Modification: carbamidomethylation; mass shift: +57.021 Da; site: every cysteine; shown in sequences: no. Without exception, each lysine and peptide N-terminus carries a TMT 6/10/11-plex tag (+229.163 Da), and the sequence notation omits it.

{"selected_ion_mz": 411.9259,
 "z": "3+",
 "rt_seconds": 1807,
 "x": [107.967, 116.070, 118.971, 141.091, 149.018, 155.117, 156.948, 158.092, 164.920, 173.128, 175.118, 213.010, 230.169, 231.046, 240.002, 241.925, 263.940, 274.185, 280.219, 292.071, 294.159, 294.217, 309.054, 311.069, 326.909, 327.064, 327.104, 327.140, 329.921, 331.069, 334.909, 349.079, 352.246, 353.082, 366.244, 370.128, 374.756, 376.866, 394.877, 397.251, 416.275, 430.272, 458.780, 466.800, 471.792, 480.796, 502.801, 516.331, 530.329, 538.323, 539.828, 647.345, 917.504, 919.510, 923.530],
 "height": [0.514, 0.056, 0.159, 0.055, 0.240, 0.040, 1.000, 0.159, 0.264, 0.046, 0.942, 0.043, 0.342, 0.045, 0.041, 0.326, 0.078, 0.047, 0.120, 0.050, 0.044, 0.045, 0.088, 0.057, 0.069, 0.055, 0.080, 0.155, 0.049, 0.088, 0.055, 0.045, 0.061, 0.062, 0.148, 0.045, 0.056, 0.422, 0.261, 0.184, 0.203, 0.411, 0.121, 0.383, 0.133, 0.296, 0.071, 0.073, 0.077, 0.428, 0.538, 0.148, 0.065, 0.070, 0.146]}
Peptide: KGSQTVR (65%) or other (35%)
Assignments: 158.092 y1-NH3 | 175.118 y1 | 230.169 tag ion | 274.185 y2 | 294.217 b1(2+) | 366.244 b3(2+) | 430.272 b4(2+) | 471.792 b5-H2O(2+) | 480.796 b5(2+) | 530.329 b6(2+) | 647.345 y6

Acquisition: The biological source of the sample is Mus musculus. Recorded for this sample: material: CD4+ T cell blasts; extract: streptavidin affinity purification; mixed: p110δ-AviTag vs control pull-down, unstimulated vs TCR-stimulated. Digestion: trypsin. Setup: Q Exactive Plus, HCD.